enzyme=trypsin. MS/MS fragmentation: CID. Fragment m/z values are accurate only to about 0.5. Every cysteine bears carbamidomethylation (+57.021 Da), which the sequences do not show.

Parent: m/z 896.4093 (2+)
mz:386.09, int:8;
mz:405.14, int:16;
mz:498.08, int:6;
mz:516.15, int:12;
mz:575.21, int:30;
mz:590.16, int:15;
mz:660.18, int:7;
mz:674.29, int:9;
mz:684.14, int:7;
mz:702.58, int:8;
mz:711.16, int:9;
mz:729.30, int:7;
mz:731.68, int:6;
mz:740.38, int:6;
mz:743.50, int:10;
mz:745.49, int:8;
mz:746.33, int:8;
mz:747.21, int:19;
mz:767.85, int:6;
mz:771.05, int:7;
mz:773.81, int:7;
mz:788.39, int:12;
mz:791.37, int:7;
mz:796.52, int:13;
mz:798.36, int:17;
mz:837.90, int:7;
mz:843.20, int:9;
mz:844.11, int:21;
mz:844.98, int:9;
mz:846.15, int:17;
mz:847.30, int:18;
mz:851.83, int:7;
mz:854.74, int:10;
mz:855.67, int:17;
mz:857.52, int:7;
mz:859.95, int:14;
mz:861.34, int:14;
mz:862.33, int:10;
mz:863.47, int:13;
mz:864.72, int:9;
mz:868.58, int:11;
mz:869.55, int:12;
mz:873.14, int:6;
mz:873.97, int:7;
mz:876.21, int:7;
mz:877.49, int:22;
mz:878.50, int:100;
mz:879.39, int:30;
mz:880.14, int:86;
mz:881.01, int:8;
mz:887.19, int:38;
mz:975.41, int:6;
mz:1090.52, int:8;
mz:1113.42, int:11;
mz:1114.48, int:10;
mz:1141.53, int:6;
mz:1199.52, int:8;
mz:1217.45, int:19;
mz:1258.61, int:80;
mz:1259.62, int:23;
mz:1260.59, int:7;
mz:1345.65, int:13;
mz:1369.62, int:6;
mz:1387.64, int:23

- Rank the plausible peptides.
  DTETSPADETAVAVEEK
Estimated confidence: 0.99
Close rivals: nothing close

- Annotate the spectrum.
  405.14  y3+ +EEK
575.21  y5+ +AV
674.29  y6+ +V
745.49  y7+ +A
975.41  y9+ +ET
1090.52  y10+ +D
1258.61  y12+ +PA
1345.65  y13+ +S
788.39  y15++ +ET
1217.45  b12+
1387.64  b14+ +AV
516.15  b5-H2O+
684.14  b7-H2O+
1199.52  b12-H2O+
1369.62  b14-H2O+
887.19  p-H2O++
1259.62  y12+ iso1

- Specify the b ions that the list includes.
  b12 and b14.

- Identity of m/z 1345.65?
  m/z 1345.65 is identified as y13+, representing the last 13 residues (SPADETAVAVEEK), charge 1+.